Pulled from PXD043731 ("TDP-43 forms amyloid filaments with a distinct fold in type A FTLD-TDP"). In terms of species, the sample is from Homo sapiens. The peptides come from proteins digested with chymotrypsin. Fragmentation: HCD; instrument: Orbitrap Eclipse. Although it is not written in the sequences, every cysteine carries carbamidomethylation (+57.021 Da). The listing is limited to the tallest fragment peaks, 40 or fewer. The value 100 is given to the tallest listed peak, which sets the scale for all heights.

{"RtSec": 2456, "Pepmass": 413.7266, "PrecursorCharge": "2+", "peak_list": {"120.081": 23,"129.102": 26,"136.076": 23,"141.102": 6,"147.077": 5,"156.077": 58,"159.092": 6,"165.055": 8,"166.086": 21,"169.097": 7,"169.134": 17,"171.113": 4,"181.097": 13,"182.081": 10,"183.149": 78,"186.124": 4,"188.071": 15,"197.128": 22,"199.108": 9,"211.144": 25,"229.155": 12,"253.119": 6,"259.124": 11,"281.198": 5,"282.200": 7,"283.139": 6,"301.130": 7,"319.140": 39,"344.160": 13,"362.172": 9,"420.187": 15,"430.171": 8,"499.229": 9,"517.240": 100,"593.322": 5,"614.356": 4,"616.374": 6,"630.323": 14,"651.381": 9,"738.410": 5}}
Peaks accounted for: 156.077 y1 +H, 319.140 y2 +Y, 420.187 y3 +T, 517.240 y4 +P, 259.124 y4++, 630.323 y5 +L, 197.128 b2 +VP, 301.130 y2-H2O, 499.229 y4-H2O, 169.134 a2, 171.113 internal PT-CO, 181.097 internal PT-H2O, 183.149 internal PL-CO, 199.108 internal PT, 211.144 internal PL, 344.160 internal PTY-H2O, 362.172 internal PTY, 136.076 immonium Y
Putative IDs:
1. VPLPTYH (55%)
2. VPIPTHY (40%)
More than one sequence is compatible with the scan.
Neutral mass: 825.439 Da